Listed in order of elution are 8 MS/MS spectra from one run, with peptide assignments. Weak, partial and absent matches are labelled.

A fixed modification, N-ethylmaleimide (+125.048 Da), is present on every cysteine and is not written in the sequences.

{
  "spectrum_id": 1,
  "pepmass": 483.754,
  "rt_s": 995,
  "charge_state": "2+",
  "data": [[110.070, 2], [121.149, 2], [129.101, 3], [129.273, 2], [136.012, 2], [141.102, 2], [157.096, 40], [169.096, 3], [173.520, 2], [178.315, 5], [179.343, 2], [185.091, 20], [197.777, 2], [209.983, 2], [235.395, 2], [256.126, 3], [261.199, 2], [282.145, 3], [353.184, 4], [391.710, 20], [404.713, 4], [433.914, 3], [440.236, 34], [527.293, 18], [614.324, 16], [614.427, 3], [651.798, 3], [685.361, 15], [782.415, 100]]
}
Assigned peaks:
141.10 → internal PA-CO
157.10 → a2
169.10 → internal PA
185.09 → b2
256.13 → internal PAS
282.15 → b3
353.18 → b4
391.71 → y8++
440.24 → y9++
527.29 → y5
614.32 → y6
685.36 → y7
782.42 → y8
Candidate peptides:
1. SPPASPSPAR (confidence 0.85)
Molecular formula: C41H67N13O14; Share of listed intensity explained: 87%; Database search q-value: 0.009; Order taken from the database: P6-R10

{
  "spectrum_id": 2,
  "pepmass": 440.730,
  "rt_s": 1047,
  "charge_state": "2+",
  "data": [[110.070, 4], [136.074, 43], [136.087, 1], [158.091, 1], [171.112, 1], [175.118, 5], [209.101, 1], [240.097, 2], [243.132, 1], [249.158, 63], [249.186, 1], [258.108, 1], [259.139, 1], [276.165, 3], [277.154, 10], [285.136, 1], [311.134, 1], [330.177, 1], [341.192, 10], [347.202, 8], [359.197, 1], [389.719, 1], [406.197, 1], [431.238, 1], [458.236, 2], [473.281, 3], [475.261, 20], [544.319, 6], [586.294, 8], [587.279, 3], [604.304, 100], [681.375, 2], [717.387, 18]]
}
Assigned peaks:
136.07 → Imm-Y
158.09 → y1-NH3
175.12 → y1
240.10 → internal EQ-H2O
243.13 → internal IE
249.16 → a2
258.11 → internal EQ
276.17 → y2
277.15 → b2
330.18 → y3-NH3
347.20 → y3
359.20 → y6++
406.20 → b3
458.24 → y4-NH3
475.26 → y4
586.29 → y5-H2O
587.28 → b5-H2O
604.30 → y5
717.39 → y6
Candidate peptides:
1. YIEQATR (confidence 0.98)
Molecular formula: C38H61N11O13; Share of listed intensity explained: 89%; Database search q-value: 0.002; Order taken from the database: none

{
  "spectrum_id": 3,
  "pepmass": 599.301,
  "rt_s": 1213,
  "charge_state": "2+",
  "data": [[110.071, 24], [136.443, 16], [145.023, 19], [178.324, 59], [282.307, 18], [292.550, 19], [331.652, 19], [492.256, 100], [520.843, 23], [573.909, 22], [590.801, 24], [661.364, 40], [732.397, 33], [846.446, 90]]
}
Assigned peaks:
110.07 → Imm-H
492.26 → y10++
590.80 → parent-NH3++
661.36 → y7
732.40 → y8
846.45 → y9
Candidate peptides:
1. DVHNAGSGLTAR (confidence 0.90)
Molecular formula: C48H80N18O18; Share of listed intensity explained: 61%; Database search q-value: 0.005; Order taken from the database: D1-V2, G6-R12

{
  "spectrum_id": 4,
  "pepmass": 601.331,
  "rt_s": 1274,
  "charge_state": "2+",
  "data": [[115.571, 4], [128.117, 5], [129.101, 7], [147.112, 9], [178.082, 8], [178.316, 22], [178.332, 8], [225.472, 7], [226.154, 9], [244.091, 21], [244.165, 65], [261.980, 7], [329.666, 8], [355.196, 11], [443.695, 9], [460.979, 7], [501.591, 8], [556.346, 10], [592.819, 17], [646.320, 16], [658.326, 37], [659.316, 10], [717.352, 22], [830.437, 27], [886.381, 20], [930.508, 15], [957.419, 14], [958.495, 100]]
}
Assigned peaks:
129.10 → y1-H2O
147.11 → y1
226.15 → y2-H2O
244.17 → y2
355.20 → y3-NH3
556.35 → y5
592.82 → parent-NH3++
646.32 → b6
717.35 → b7
830.44 → b8
958.50 → b9
Candidate peptides:
1. RLSSSDAIQPK (confidence 0.90)
Molecular formula: C50H88N16O18; Share of listed intensity explained: 58%; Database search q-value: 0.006; Order taken from the database: R1-D6

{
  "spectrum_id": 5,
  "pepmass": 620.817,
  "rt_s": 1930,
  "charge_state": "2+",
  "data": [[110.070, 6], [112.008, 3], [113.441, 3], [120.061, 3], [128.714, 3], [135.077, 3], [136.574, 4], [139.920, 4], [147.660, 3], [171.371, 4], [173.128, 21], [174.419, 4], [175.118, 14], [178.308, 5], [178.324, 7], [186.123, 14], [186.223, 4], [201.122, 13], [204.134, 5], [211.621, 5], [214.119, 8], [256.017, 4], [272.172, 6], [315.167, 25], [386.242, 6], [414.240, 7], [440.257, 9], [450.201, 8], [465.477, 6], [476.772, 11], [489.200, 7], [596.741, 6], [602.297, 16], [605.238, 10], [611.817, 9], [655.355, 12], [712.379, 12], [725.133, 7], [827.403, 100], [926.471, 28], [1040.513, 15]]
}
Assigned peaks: none made
Candidate peptides: unidentified

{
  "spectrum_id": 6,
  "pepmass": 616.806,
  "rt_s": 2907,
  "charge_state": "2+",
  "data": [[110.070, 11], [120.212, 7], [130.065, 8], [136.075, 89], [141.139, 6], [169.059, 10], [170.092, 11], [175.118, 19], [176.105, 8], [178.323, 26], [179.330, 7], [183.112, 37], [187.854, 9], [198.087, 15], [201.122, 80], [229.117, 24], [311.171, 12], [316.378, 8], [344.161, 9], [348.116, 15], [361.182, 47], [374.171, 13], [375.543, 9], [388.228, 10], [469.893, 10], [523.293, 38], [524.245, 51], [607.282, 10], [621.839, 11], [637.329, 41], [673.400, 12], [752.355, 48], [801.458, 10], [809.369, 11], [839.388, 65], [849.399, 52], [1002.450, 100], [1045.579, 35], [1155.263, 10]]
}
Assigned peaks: none made
Candidate peptides: unassigned
A peptide near this m/z would explain some peaks: EVYSDLYGER (2+), giving y1 175.12, b2 229.12, y3 361.18, y4 524.25, y5 637.33, y6 752.36, y7 839.39, y8 1002.45

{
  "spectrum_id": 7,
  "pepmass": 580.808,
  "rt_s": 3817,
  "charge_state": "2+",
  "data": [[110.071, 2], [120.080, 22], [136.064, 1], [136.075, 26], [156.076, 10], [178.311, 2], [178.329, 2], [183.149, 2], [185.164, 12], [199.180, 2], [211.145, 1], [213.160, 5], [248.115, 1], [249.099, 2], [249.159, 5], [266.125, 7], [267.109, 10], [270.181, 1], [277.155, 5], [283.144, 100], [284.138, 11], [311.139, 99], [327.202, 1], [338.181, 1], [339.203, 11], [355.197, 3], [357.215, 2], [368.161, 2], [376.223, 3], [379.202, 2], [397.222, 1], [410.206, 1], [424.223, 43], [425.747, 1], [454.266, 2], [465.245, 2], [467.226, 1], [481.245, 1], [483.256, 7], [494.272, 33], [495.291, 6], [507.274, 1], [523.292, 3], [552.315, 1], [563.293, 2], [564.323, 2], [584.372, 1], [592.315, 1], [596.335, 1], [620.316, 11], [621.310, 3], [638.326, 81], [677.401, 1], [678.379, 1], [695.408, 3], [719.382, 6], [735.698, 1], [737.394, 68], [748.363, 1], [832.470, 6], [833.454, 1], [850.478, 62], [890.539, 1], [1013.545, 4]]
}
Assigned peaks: none made
Candidate peptides: unknown

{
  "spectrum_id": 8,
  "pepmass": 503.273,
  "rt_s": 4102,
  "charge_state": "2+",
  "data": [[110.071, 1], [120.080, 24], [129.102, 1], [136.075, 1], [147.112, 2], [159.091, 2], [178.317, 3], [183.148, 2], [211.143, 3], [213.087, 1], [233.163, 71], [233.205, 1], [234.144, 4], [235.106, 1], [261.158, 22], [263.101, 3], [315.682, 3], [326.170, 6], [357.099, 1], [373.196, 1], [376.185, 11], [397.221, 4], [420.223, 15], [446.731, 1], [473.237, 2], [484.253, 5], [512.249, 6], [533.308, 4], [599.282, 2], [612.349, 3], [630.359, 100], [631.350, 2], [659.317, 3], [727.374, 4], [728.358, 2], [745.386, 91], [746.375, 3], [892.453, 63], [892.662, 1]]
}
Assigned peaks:
120.08 → Imm-F
129.10 → y1-H2O
147.11 → y1
159.09 → Imm-W
183.15 → internal PL-CO
211.14 → internal PL
213.09 → internal DP
233.16 → a2
234.14 → y2
235.11 → internal FD-CO
261.16 → b2
263.10 → internal FD
315.68 → y5++
326.17 → internal DPL
373.20 → y6++
376.19 → b3
397.22 → internal PLW
420.22 → y3
446.73 → y7++
473.24 → b4
484.25 → internal PLWS
512.25 → internal DPLW
533.31 → y4
612.35 → y5-H2O
630.36 → y5
727.37 → y6-H2O
728.36 → y6-NH3
745.39 → y6
892.45 → y7
Candidate peptides:
1. IFDPLWSK (confidence 0.98)
Molecular formula: C50H72N10O12; Share of listed intensity explained: 96%; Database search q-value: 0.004; Order taken from the database: none

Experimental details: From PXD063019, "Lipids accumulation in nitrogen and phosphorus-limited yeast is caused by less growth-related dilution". Species listed for the study: Yarrowia lipolytica and Rhodotorula toruloides. Experimental condition: strain: IFO0880; material: cells; method: label-free data-dependent acquisition, Orbitrap Fusion Lumos. Digested with trypsin. Fragmentation was done with HCD.